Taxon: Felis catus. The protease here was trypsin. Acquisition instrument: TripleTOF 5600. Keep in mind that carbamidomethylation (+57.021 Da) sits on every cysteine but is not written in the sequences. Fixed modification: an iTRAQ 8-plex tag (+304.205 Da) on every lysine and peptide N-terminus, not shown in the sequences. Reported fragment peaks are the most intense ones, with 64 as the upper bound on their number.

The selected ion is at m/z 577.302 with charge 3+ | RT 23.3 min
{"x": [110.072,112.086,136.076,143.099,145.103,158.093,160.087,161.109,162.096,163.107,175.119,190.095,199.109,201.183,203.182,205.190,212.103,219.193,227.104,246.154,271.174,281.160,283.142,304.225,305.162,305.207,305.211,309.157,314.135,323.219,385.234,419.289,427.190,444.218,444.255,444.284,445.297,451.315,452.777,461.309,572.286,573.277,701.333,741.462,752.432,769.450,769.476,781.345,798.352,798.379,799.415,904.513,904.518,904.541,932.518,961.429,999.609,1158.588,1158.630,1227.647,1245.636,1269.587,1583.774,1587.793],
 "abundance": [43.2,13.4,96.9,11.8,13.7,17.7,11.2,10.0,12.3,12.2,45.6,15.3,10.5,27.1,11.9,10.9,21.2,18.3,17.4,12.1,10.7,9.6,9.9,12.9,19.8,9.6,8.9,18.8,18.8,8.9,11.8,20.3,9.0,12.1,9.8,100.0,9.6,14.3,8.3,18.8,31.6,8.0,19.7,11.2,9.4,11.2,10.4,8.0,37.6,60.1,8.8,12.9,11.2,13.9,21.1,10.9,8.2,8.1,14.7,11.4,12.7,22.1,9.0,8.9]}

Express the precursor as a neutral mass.
The expression (m/z − 1.00728) × 3 evaluates to 1728.884 Da.

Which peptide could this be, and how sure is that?
RPPNYPESYFR - confident

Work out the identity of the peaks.
R-NH3 immonium 112.086; Y immonium 136.076; y_1-NH3 158.093; y_1 175.119; b_2-NH3++ 271.174; y_2-NH3 305.162; intact tag 305.211; internal PPN 309.157; internal PES 314.135; b_4++ 385.234; b_1 461.309; y_4 572.286; y_5 701.333; a_4 741.462; b_4-NH3 752.432; b_4 769.450; y_6-NH3 781.345; y_6 798.379; b_5 932.518; y_7 961.429; b_7 1158.630; b_8-H2O 1227.647; b_8 1245.636; y_10 1269.587